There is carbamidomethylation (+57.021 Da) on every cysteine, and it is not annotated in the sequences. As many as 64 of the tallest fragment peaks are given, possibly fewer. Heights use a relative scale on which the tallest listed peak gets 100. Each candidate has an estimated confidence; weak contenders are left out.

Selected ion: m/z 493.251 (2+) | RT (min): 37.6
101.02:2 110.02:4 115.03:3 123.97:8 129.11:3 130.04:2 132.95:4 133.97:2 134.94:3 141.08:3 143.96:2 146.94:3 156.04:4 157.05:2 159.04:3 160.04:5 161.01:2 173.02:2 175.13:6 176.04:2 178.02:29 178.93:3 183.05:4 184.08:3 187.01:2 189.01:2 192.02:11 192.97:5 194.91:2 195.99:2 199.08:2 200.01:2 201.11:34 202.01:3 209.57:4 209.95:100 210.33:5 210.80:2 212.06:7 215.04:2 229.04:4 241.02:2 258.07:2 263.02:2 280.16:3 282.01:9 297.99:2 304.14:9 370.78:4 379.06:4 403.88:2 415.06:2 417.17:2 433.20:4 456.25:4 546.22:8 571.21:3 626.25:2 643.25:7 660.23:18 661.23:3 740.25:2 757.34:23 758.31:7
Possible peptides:
1. DLPNIEER (0.99)
PTMs: none | Elemental formula: C41H68N12O16 | Theoretical neutral mass: 984.4876 Da | Intensity explained: 30% | Cleavages seen: 6 of 7 | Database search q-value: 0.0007 | Neutral mass: 984.487 Da | Order not shown by the fragments: D1-L2
What each peak is: a2 (201.11) | y6 (757.34) | y5 (660.23) | y2 (304.14) | y4 (546.22) | y5-NH3 (643.25) | y6+i (758.31) | y1 (175.13) | y3 (433.20) | b2 (229.04) | y5+i (661.23)

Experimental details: Proteolytic enzyme: trypsin. Precursors were fragmented using HCD. Expect fragment mass errors of up to 0.5 m/z.